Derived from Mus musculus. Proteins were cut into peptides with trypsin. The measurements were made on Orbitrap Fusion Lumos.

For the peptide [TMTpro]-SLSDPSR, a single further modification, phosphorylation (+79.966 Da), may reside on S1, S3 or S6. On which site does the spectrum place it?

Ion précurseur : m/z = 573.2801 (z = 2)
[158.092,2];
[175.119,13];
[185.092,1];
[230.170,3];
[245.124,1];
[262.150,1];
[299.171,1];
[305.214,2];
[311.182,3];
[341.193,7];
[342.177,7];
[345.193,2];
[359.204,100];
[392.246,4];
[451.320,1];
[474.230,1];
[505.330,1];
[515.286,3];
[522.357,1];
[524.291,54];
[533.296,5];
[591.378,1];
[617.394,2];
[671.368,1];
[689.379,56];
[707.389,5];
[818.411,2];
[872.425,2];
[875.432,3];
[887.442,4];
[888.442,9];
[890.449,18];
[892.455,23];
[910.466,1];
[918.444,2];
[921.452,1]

Modified at S3: [TMTpro]-SLS[Phospho]DPSR. The site that agrees with b1 at 392.246 and b2 at 505.330 is S3 and not S1. Localization to S3 is in line with y2 at 262.150, y3 at 359.204 and y4 at 474.230; localization to S6 is not.

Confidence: 99%
Ions assigned:
y3: 359.204
b4-H3PO4: 689.379
precursor-H3PO4++: 524.291
y1: 175.119
y3-H2O: 341.193
y3-NH3: 342.177
b1: 392.246
tag ion: 305.214
y1-NH3: 158.092
y2-NH3: 245.124
PS internal: 185.092
b2: 505.330
y4: 474.230
y2: 262.150